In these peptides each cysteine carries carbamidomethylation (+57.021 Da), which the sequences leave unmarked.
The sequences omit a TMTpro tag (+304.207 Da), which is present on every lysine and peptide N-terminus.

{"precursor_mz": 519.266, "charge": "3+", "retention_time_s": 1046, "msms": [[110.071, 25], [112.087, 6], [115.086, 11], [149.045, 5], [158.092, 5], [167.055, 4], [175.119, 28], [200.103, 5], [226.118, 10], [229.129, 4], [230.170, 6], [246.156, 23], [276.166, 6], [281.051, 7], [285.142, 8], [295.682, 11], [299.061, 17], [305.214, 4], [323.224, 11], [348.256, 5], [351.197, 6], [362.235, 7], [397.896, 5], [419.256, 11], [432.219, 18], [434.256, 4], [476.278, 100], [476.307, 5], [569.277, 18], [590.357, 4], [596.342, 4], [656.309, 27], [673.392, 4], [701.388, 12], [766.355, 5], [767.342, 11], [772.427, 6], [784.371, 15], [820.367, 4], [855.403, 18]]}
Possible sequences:
1. GGGPQAQSHGEAR (almost certain, 99%)
Modifications: only the fixed ones
Calculated mass: 1554.7824 Da
Intensity explained: 76%
Cleavages seen: 10 of 12
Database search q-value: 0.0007
Source protein: 7SK snRNA methylphosphate capping enzyme (MEPCE, Q7L2J0)
Location: 87-99
Neutral mass: 1554.776 Da
Interpreted peaks:
175.119	y(1)
246.156	y(2)
432.219	y(4)
569.277	y(5)
285.142	y(5)++
656.309	y(6)
784.371	y(7)
855.403	y(8)
362.235	b(1)
419.256	b(2)
476.278	b(3)
701.388	b(5)
772.427	b(6)
158.092	y(1)-NH3
229.129	y(2)-NH3
766.355	y(7)-H2O
767.342	y(7)-NH3
673.392	a(5)
200.103	QA internal
226.118	PQ internal
110.071	Imm-H
112.087	Imm-R-NH3
305.214	intact tag

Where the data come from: The sample derives from Homo sapiens. Proteins were subjected to digestion with trypsin. Spectra were recorded on Orbitrap Exploris 480 using HCD fragmentation.